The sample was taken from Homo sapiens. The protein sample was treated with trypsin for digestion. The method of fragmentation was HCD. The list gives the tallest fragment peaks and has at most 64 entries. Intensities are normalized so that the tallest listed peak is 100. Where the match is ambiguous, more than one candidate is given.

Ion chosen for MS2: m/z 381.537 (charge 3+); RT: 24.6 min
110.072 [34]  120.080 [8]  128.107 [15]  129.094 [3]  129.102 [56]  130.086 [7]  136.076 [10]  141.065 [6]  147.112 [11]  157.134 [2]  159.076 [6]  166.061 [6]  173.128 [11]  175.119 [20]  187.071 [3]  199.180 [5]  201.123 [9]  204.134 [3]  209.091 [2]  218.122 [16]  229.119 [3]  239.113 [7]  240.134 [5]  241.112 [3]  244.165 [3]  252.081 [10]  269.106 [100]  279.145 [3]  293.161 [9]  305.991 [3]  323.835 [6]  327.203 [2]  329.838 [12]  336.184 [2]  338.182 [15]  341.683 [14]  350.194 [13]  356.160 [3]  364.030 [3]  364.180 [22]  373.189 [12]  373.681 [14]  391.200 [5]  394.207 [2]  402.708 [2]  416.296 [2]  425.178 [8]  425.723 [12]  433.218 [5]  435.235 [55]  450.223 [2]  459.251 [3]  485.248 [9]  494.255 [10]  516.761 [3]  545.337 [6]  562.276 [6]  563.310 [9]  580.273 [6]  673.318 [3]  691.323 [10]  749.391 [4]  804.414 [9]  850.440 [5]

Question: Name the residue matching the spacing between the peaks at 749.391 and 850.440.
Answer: The spacing of 101.049 matches threonine (T), whose residue mass is 101.048.

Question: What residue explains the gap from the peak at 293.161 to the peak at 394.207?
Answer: Observed 101.046, residue mass 101.048, matched to threonine (T).

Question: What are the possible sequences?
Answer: (ac)-IHTGEKPYR - 98%

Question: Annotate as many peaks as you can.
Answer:
y3 435.24
H immonium 110.07
y1 175.12
y3^2 218.12
y2 338.18
a1 128.11
y7^2 425.72
y8^3 329.84
y8^2 494.26
Y immonium 136.08
b2 293.16
y8-H2O^2 485.25
int(HTGE) 425.18
b5 580.27
b4-H2O 433.22
y7 850.44
y6 749.39
b3 394.21